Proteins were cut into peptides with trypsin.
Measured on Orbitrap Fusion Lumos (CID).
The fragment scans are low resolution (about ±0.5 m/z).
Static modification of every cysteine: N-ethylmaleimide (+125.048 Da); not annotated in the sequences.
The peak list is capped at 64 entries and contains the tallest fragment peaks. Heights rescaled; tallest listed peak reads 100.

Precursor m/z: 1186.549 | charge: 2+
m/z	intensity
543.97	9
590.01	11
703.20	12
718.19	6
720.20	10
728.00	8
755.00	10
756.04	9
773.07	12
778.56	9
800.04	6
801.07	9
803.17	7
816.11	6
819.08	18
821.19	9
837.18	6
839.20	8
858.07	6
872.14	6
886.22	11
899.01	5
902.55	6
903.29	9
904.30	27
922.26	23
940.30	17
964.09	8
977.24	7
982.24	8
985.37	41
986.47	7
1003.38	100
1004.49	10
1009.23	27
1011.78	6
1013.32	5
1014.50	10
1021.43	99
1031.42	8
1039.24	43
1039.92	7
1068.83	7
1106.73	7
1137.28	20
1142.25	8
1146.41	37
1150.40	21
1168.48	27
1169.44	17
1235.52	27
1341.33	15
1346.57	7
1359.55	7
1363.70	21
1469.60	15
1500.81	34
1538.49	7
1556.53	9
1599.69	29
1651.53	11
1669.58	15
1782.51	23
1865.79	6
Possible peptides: {"CSGNGGGDVHQGFQSLLTEVNK": "99%"}
PTMs: only the fixed ones
Monoisotopic mass: 2371.0863 Da
Explained intensity: 34%
Bonds covered: 11 of 21
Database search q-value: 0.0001
Precursor neutral mass: 2371.083 Da
Stretches of unproven order: C1-G5, G12-F13, T18-K22
Ion assignments:
543.97: b5
703.20: y6
755.00: b8-18
773.07: b8
858.07: y15(2+)
872.14: b9
886.22: y16(2+) or y8-17
903.29: y8
1009.23: b10
1013.32: y9-18
1014.50: y9-17
1031.42: y9
1137.28: b11
1235.52: y11
1341.33: b13
1346.57: y12-17
1363.70: y12
1500.81: y13
1538.49: b15-18
1556.53: b15
1599.69: y14
1651.53: b16-18
1669.58: b16
1782.51: b17
1865.79: b18-18